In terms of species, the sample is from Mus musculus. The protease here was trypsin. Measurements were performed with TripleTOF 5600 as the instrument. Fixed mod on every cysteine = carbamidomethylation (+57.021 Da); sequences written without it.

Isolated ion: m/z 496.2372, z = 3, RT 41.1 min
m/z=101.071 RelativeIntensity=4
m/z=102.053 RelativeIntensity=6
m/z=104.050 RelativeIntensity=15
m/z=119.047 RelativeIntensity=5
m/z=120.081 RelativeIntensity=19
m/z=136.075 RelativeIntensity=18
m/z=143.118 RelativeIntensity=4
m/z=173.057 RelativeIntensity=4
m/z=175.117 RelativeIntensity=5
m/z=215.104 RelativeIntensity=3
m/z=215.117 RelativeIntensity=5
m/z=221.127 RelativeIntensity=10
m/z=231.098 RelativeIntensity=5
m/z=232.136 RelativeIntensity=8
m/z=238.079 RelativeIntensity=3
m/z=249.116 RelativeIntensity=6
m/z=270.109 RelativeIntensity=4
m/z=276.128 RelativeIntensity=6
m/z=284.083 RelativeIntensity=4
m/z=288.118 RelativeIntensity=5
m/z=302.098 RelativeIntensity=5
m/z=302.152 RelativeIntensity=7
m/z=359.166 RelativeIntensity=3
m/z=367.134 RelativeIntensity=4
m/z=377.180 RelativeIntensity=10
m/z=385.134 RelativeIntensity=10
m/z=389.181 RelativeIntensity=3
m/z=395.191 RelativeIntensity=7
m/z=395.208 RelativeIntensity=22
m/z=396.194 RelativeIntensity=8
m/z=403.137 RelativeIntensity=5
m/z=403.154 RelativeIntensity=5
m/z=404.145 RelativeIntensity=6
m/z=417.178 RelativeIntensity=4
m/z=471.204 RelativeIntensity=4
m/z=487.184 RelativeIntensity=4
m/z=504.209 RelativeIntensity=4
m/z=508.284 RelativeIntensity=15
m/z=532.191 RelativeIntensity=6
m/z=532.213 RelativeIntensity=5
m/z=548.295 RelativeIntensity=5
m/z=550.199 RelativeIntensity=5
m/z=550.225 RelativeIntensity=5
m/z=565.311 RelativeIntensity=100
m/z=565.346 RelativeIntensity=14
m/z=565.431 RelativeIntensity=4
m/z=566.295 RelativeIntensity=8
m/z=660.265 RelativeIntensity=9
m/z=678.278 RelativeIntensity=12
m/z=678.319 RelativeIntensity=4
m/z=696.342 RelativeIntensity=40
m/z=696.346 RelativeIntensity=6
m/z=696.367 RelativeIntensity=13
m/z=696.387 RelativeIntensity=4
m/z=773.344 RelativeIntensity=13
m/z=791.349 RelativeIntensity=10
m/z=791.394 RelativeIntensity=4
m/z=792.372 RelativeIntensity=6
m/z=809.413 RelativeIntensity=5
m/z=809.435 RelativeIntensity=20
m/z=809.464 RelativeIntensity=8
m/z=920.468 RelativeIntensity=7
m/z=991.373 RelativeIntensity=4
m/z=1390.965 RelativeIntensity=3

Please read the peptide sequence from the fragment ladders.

For the precursor at m/z 496.2372 in charge state 3+, the neutral mass is 1485.690 Da.

y series, C-terminal end first, starting from the mass of water plus a proton (19.018):
y1 175.117: +156.099 = R
y2 232.136: +57.019 = G
y3 395.208: +163.072 = Y
y4 508.284: +113.076 = L/I
y5 565.311: +57.027 = G
y6 696.346: +131.035 = M
y7 809.435: +113.089 = L/I
How far from the last y ion to MH+? 677.26 = a gap, not read here

Starting from a proton (1.007), the b series reads from the N-terminus:
b2 173.057: +172.050 = a gap, perhaps D + G
b3 302.098: +129.041 = E
b5 550.225: +248.127 = a gap, perhaps F + T
b6 678.278: +128.053 = Q
b7 791.349: +113.071 = L/I

These steps get as far as [172.050 Da]E[248.127 Da]QLMGLYGR, leaving the gaps open. Leu and Ile weigh the same, so both are written L.

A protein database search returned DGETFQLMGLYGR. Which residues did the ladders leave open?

Gap 172.050 -> DG (172.048)
Gap 248.127 -> TF (248.116)
Peptide mass: 1485.692 Da (calculated).

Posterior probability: 99%
Fragment matches: 565.311 [y5], 395.208 [y3], 809.435 [y7], 120.081 [Imm-F], 136.075 [Imm-Y], 104.050 [Imm-M], 508.284 [y4], 773.344 [b7-H2O], 678.278 [b6], 377.180 [int(TFQ)], 385.134 [b4-H2O], 791.349 [b7], 660.265 [b6-H2O], 232.136 [y2], 302.152 [int(LMG)], 920.468 [y8-NH3], 696.346 [y6], 215.117 [y2-NH3], 175.117 [y1], 550.225 [b5], 231.098 [int(ET)], 288.118 [int(GET)], 532.213 [b5-H2O], 302.098 [b3], 173.057 [b2], 270.109 [int(GET-H2O)], 284.083 [b3-H2O], 101.071 [Imm-Q]